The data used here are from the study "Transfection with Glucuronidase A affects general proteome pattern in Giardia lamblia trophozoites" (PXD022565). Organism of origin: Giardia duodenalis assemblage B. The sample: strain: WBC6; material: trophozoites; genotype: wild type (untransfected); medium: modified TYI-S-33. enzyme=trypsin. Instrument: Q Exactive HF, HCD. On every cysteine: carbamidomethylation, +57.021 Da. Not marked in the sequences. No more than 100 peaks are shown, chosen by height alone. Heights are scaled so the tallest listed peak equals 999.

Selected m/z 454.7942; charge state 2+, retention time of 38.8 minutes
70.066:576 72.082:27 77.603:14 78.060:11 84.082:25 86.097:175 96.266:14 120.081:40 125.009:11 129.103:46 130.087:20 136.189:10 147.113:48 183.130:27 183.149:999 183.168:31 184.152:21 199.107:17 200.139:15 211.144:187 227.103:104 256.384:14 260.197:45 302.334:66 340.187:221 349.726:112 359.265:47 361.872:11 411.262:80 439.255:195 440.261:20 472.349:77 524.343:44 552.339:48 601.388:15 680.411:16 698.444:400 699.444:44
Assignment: PIPELVLK
Probability: 99%
Could also be: nothing close
PTMs: none
Elemental formula: C44H77N9O11
Calculated mass: 907.5743 Da
Error: -0.4 ppm
Bonds covered: 6 of 7
Order not fixed by the main ion series: P1-I2
Fragment matches: 70.066 is immonium P, 72.082 is immonium V, 84.082 is immonium K-NH3, 86.097 is immonium L/I, 129.103 is y1-H2O, 130.087 is y1-NH3, 147.113 is y1, 183.149 is a2, 184.152 is a2 13C, 199.107 is internal PE-CO, 211.144 is b2, 227.103 is internal PE, 260.197 is y2, 340.187 is internal IPE, 349.726 is y6²⁺, 359.265 is y3, 439.255 is internal PELV, 440.261 is internal PELV 13C, 472.349 is y4, 552.339 is internal PELVL, 601.388 is y5, 698.444 is y6, 699.444 is y6 13C